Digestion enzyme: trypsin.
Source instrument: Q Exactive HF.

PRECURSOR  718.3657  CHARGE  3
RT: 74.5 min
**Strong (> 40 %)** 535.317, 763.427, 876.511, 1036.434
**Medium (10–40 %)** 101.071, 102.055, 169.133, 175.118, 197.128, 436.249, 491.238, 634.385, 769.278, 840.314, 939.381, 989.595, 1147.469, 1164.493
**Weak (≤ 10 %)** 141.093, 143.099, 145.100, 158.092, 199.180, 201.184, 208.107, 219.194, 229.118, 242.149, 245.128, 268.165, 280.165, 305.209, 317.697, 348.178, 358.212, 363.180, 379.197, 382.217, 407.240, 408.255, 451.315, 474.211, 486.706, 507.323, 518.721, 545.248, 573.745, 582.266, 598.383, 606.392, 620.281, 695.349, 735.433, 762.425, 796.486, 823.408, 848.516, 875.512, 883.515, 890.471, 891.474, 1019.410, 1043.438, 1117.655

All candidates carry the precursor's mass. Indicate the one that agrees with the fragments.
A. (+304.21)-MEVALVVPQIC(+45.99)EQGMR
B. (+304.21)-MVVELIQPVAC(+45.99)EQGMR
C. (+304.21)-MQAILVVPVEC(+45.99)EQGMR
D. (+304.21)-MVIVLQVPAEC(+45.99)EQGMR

Answer: B, (+304.21)-MVVELIQPVAC(+45.99)EQGMR. Ion matches (b and y): 6 for A, 17 for B, 6 for C and 7 for D.

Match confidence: 0.99
Peaks accounted for: immonium Q = 101.071, immonium E = 102.055, y1-NH3 = 158.092, internal-PV-CO = 169.133, y1 = 175.118, internal-PV = 197.128, internal-VE = 229.118, internal-IQ = 242.149, internal-PVA = 268.165, intact tag = 305.209, y3 = 363.180, a1 = 408.255, b1 = 436.249, y4-NH3 = 474.211, y4 = 491.238, a2 = 507.323, y9++ = 518.721, b2 = 535.317, y10-H2O++ = 573.745, a3 = 606.392, y5 = 620.281, b3 = 634.385, a4 = 735.433, b4 = 763.427, y6 = 769.278, y7 = 840.314, a5 = 848.516, b5 = 876.511, y8 = 939.381, b6 = 989.595, y9-NH3 = 1019.410, y9 = 1036.434, b7 = 1117.655, y10-NH3 = 1147.469, y10 = 1164.493